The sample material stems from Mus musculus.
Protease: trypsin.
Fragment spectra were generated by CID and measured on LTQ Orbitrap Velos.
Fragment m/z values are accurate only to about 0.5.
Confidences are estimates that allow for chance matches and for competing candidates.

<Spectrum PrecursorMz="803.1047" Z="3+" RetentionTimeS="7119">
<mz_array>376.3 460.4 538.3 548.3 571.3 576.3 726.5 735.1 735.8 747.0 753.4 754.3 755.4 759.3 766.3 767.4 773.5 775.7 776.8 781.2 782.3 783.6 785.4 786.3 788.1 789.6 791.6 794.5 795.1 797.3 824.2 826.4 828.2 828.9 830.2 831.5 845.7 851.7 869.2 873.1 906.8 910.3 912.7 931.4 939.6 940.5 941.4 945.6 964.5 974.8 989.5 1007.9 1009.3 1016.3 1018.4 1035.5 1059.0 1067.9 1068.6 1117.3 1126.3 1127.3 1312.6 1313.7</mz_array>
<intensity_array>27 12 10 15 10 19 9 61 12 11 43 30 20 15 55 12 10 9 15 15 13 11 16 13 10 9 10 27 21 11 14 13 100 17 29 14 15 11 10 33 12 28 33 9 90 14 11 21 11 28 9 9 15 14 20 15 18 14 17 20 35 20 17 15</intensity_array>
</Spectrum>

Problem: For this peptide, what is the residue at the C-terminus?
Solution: Residue: arginine (R).

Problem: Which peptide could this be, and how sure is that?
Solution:
  (+229.16)-FNFDADRPLLSALEESVVR [confident, 99%]

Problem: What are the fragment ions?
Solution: 460.4 y4 | 548.3 b7^2 | 571.3 y5-H2O | 735.1 y13^2 | 753.4 b4 or b11^2 | 797.3 parent-H2O^3 | 828.2 y15^2 | 831.5 y7 | 845.7 b13^2 | 910.3 b14^2 | 939.6 b6 | 940.5 b6 iso1 | 974.8 b15^2 | 989.5 y9 | 1016.3 y18^2 | 1018.4 b16^2 | 1067.9 b17^2 | 1117.3 b18^2 | 1312.6 y12 | 1313.7 y12 iso1

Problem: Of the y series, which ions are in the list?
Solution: y4, y7, y9, y12, y13, y15 and y18.

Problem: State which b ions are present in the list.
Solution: b6, b7, b13, b14, b15, b16, b17 and b18.